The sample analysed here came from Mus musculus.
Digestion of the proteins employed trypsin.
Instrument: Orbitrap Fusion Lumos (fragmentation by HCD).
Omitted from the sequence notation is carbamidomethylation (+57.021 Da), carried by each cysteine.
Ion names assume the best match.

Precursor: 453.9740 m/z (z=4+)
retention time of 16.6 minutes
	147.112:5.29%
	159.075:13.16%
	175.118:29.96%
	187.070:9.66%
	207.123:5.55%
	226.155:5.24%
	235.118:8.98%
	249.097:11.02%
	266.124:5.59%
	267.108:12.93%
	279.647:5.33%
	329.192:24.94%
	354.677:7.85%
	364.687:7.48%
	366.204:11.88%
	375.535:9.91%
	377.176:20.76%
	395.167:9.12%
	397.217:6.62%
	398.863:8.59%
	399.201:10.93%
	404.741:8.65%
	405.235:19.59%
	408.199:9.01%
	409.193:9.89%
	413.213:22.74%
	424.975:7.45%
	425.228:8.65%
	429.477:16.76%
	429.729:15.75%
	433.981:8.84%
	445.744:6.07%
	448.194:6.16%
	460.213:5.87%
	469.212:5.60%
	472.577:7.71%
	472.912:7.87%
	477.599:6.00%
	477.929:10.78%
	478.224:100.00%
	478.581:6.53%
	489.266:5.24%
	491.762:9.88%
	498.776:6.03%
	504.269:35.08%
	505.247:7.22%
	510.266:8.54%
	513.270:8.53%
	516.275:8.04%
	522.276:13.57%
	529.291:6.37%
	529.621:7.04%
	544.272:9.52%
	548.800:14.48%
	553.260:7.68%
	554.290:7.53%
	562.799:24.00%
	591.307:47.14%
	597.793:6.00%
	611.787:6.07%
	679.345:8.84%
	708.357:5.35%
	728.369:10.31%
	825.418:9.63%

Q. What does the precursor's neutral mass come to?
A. The m/z less the proton mass (1.00728), all multiplied by 4, is 1811.867 Da.

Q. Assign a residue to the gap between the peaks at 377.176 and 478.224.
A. Measured gap 101.048 versus residue mass 101.048: a match to threonine (T).

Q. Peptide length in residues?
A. Its length is 15 residues.

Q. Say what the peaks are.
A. 175.118 y1 +R | 377.176 y3 +SD | 478.224 y4 +T | 591.307 y5 +I | 728.369 y6 +H | 364.687 y6^2 | 825.418 y7 +P | 413.213 y7^2 | 553.260 y9^2 +S(ph)I | 267.108 b2 +(ac)-SH | 395.167 b3 +Q | 611.787 b10^2 | 408.199 b10^3 | 460.213 y4-H2O | 504.269 y9-H3PO4^2 | 249.097 b2-H2O | 445.744 b8-H3PO4^2 | 562.799 b10-H3PO4^2 | 429.477 p-H3PO4^4 | 207.123 PH-CO internal | 235.118 PH internal | 266.124 HQ internal | 429.729 p-H3PO4^4 13C

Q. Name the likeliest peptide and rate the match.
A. (ac)-SHQGKKS(ph)IPHITSDR, 0.99

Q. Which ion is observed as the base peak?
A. Peak at m/z 478.224, assigned y4: the last 4 residues (TSDR), charge 1+.